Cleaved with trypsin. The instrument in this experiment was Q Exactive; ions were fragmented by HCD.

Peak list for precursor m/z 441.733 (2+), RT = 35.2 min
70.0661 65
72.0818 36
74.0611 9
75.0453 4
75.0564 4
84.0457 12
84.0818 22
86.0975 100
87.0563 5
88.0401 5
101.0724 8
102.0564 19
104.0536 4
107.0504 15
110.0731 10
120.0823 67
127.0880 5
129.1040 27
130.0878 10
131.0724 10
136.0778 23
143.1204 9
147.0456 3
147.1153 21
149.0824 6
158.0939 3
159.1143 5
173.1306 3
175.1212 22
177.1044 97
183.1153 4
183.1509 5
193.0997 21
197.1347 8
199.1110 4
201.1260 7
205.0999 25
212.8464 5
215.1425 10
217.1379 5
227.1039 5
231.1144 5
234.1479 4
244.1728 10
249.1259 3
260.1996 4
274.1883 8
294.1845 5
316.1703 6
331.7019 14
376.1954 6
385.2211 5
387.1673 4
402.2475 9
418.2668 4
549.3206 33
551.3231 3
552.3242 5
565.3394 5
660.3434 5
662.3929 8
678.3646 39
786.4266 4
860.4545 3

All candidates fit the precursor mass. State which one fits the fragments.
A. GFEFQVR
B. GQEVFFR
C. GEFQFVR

A, GFEFQVR.

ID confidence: 0.99
Assigned peaks:
- y1+, 175.1212
- y2+, 274.1883
- y3+, 402.2475
- y4+, 549.3206
- y5+, 678.3646
- b2+, 205.0999
- y1-NH3+, 158.0939
- y3-NH3+, 385.2211
- a2+, 177.1044
- immonium V, 72.0818
- immonium E-H2O, 84.0457
- immonium Q, 101.0724
- immonium E, 102.0564
- immonium F, 120.0823